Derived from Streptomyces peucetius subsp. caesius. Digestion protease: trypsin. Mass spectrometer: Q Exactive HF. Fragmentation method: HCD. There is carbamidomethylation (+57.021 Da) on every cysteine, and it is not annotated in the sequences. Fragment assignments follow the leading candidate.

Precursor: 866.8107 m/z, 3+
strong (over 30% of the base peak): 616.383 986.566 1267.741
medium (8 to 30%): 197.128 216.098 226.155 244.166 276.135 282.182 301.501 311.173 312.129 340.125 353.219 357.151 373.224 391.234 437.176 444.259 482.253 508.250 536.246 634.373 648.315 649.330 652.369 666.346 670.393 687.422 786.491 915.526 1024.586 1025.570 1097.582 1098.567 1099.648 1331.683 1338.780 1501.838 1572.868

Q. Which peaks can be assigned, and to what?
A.
- y2 +PK, 244.166
- y3 +F, 391.234
- y5 +PK, 616.383
- y6 +A, 687.422
- y7 +V, 786.491
- y8 +E, 915.526
- y9 +A, 986.566
- y10 +I, 1099.648
- y12 +PA, 1267.741
- y12^2+, 634.373
- y13 +A, 1338.780
- y14 +Y, 1501.838
- y15 +A, 1572.868
- b4, 357.151
- b7 +PVI, 666.346
- b12, 1097.582
- b14 +YA, 1331.683
- y2-H2O, 226.155
- y3-H2O, 373.224
- y6-NH3, 670.393
- b4-NH3, 340.125
- b5-NH3, 437.176
- b6-NH3, 536.246
- b7-NH3, 649.330
- int PV, 197.128
- int GFA, 276.135
- int PAI, 282.182
- int NPV, 311.173
- int APAI, 353.219
- int APKF, 444.259

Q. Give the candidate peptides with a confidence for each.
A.
- AGNNPVIGVGFAYAPAIAEVAPKFPK	99%

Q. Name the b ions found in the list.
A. b4, b7, b12 and b14.